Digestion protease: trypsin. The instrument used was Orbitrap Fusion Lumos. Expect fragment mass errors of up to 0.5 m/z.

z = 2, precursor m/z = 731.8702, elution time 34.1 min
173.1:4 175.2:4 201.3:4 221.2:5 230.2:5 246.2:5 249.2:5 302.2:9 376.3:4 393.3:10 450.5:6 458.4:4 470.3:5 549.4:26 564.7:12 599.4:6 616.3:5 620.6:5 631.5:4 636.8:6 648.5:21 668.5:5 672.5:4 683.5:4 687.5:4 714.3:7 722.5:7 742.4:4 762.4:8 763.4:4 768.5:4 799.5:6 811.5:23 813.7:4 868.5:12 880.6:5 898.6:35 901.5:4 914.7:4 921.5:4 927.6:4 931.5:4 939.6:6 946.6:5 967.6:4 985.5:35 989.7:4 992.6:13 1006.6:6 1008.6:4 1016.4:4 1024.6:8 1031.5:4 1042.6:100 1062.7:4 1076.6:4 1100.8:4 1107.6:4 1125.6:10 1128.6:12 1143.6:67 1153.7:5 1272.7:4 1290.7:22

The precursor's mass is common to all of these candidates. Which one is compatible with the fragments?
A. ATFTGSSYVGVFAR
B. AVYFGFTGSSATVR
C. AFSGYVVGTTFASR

Option A.

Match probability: 0.99
Assignments: 173.1 (b2) | 175.2 (y1) | 246.2 (y2) | 302.2 (b3-H2O) | 376.3 (y3-NH3) | 393.3 (y3) | 549.4 (y5) | 631.5 (y6-NH3) | 648.5 (y6) | 811.5 (y7) | 880.6 (y8-H2O) | 898.6 (y8) | 967.6 (y9-H2O) | 985.5 (y9) | 1024.6 (y10-H2O) | 1042.6 (y10) | 1125.6 (y11-H2O) | 1143.6 (y11) | 1272.7 (y12-H2O) | 1290.7 (y12)